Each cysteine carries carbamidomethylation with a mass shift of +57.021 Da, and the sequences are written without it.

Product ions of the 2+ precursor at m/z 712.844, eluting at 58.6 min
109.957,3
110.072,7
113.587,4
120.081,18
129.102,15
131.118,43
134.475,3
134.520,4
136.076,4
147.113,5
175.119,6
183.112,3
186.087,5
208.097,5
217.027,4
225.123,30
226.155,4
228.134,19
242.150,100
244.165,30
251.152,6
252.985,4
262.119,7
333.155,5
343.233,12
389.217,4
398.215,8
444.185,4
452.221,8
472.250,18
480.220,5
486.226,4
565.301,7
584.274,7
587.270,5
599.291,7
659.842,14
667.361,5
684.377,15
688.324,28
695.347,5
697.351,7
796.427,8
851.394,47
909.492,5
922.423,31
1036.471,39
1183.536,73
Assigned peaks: 120.081 Imm-F | 129.102 y1-H2O | 136.076 Imm-Y | 147.113 y1 | 186.087 int(NA) | 225.123 b2-NH3 | 226.155 y2-H2O | 242.150 b2 | 244.165 y2 | 262.119 int(FN) | 333.155 int(FNA) | 389.217 b3 | 472.250 y4 | 688.324 y6 | 851.394 y7 | 922.423 y8 | 1036.471 y9 | 1183.536 y10
Top candidate: LQFNAYTDNNPK, 99%
Modifications: none
Elemental formula: C63H93N17O21
Calculated mass: 1423.6732 Da
Matched intensity: 66%
Bond coverage: 8 of 11
Protein match: Glucans biosynthesis protein D (mdoD, Q8X9V1)
Taxon: Escherichia coli
Observed mass: 1423.673 Da
Order not fixed by the main ion series: L1-Q2, T7-D8

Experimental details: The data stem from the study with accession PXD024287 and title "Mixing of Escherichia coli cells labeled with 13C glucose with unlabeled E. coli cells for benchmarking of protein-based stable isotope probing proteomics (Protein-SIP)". The specimen is from Escherichia coli. The sample: strain: K-12; material: cell pellet; medium: M9 minimal medium with glucose. Protein cleavage by trypsin. Acquired on Q Exactive Plus with HCD.